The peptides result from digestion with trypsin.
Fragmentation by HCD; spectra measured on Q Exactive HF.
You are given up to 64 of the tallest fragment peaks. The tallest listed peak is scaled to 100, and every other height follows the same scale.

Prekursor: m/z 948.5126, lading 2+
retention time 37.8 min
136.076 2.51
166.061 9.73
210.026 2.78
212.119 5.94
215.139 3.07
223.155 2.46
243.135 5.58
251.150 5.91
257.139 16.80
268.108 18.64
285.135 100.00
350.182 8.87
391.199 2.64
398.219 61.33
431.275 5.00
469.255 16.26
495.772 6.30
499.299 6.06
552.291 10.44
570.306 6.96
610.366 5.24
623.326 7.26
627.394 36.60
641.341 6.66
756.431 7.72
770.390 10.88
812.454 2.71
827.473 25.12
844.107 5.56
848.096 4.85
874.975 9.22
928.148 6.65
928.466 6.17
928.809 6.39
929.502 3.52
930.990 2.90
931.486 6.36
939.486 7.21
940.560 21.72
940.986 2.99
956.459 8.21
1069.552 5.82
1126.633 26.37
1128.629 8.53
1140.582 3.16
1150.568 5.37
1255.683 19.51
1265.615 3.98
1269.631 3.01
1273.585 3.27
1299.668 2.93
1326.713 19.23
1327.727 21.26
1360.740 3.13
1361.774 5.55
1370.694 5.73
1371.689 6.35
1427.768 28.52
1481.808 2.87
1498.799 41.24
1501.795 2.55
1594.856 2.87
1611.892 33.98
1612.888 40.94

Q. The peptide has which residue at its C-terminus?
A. K = lysine.

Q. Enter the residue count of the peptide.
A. Residue count: 16.

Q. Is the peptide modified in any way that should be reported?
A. Negative.

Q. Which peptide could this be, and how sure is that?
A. FHLATAEWIAEPVRQK (high)

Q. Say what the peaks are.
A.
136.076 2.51 none
166.061 9.73 none
210.026 2.78 none
212.119 5.94 none
215.139 3.07 none
223.155 2.46 int(HL-CO)
243.135 5.58 none
251.150 5.91 int(HL)
257.139 16.80 a2
268.108 18.64 none
285.135 100.00 b2
350.182 8.87 none
391.199 2.64 none
398.219 61.33 b3
431.275 5.00 y3
469.255 16.26 b4
495.772 6.30 none
499.299 6.06 none
552.291 10.44 b5-H2O
570.306 6.96 b5
610.366 5.24 y5-NH3
623.326 7.26 b6-H2O
627.394 36.60 y5
641.341 6.66 b6
756.431 7.72 y6
770.390 10.88 b7
812.454 2.71 none
827.473 25.12 y7
844.107 5.56 none
848.096 4.85 none
874.975 9.22 y15²⁺
928.148 6.65 none
928.466 6.17 a8
928.809 6.39 none
929.502 3.52 none
930.990 2.90 none
931.486 6.36 none
939.486 7.21 none
940.560 21.72 y8
940.986 2.99 none
956.459 8.21 b8
1069.552 5.82 b9
1126.633 26.37 y9
1128.629 8.53 none
1140.582 3.16 b10
1150.568 5.37 none
1255.683 19.51 y10
1265.615 3.98 none
1269.631 3.01 b11
1273.585 3.27 none
1299.668 2.93 none
1326.713 19.23 y11
1327.727 21.26 y11+i
1360.740 3.13 none
1361.774 5.55 none
1370.694 5.73 none
1371.689 6.35 none
1427.768 28.52 y12
1481.808 2.87 none
1498.799 41.24 y13
1501.795 2.55 none
1594.856 2.87 y14-NH3
1611.892 33.98 y14
1612.888 40.94 y14+i

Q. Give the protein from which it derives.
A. Large ribosomal subunit protein mL62 (MRPL58, Q14197), residues 103 to 118.

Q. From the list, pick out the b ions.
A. b2, b3, b4, b5, b6, b7, b8, b9, b10 and b11.

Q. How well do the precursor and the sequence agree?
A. Error in ppm: +2.8 (calculated m/z 948.5100).